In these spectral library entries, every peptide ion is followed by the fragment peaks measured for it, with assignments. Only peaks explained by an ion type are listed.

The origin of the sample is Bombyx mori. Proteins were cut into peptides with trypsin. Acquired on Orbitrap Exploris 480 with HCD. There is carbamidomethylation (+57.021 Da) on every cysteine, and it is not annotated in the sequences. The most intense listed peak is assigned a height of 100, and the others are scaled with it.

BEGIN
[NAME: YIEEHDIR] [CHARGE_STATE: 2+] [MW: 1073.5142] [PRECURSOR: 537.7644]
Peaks
136.0758 (100)(imm. Y) 158.0924 (9)(y1-NH3) 175.1191 (45)(y1) 249.1599 (60)(a2)
270.6480 (4)(y4^2+) 277.1546 (9)(b2) 288.2030 (56)(y2) 390.6839 (10)(y6-H2O^2+)
399.6926 (5)(y6^2+) 403.2345 (5)(y3) 540.2892 (15)(y4) 669.3322 (19)(y5)
780.3652 (6)(y6-H2O) 798.3748 (63)(y6) 911.4501 (9)(y7)
END
Conf.: firm, 99%

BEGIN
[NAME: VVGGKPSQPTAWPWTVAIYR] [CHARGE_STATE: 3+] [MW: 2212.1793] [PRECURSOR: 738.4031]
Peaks
159.0920 (100)(imm. W) 171.1139 (4)(int VA) 171.1495 (46)(a2) 175.1193 (14)(y1)
186.1239 (4)(int GK) 199.1446 (22)(b2) 201.1237 (6)(int TV) 243.1458 (5)(int GGK)
252.1348 (4)(int PTA-H2O) 256.1447 (12)(int WP-CO) 270.1456 (4)(int PTA) 284.1387 (10)(int WP)
295.1430 (4)(int PSQ-H2O) 313.1514 (6)(int PSQ) 338.1837 (4)(y2) 385.1875 (5)(int PWT)
494.2731 (4)(y8-H2O^2+) 503.2824 (8)(y8^2+) 503.7824 (9)(y8^2+ M+1) 522.3060 (10)(y4)
621.3741 (8)(y5) 722.4243 (23)(y6) 753.4221 (10)(b8) 908.5014 (14)(y7)
1005.5540 (56)(y8) 1022.5663 (9)(b11) 1191.6364 (6)(y9)
END
Conf.: firm, 99%